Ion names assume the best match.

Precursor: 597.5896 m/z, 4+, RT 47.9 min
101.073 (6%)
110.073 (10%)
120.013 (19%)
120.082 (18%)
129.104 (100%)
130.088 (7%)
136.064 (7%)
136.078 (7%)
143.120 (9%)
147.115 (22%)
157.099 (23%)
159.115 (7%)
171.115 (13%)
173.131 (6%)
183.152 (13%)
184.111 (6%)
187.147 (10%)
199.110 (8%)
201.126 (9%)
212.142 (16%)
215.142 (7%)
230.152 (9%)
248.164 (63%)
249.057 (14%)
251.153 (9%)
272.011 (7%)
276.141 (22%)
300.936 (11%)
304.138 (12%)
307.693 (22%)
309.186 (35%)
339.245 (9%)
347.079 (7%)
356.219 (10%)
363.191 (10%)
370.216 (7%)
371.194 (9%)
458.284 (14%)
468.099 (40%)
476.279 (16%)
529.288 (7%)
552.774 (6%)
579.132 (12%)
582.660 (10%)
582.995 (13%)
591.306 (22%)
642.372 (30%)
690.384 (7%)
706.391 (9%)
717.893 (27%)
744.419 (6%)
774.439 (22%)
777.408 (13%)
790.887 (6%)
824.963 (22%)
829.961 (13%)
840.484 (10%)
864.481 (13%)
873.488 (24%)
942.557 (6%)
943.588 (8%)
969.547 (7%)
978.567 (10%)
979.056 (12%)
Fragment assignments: y1 at 147.115 | y2 at 248.164 | y3 at 363.191 | y4 at 476.279 | y5 at 591.306 | y7 at 777.408 | y12 2+ at 717.893 | y13 2+ at 774.439 | y14 2+ at 824.963 | y15 2+ at 873.488 | y15 3+ at 582.660 | y19 3+ at 744.419 | b2 at 157.099 | b3 at 304.138 | b5 at 529.288 | b6 at 642.372 | b7 2+ at 370.216 | y1-NH3 at 130.088 | y2-H2O at 230.152 | y15-H2O 2+ at 864.481 | y17-H2O 2+ at 969.547 | b15-H2O 2+ at 840.484 | a2 at 129.104 | a3 at 276.141 | internal PT-CO at 171.115 | internal TL-CO at 187.147 | internal PT at 199.110 | internal TL at 215.142 | internal KPI at 339.245 | imm Q at 101.073 | imm Y at 136.078 | y15 3+ iso1 at 582.995
Peptide: GVM(ox)KPIPTLYRPLQSVDIDTK
Posterior probability: 0.99
Calculated monoisotopic mass: 2386.2930 Da | Explained intensity: 60% | Cleavages seen: 13 of 20

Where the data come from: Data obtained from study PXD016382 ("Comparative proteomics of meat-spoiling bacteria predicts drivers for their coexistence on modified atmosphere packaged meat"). Enzyme used for proteolysis: trypsin. Mass spectrometer: Q Exactive HF-X. Fragmentation method: HCD.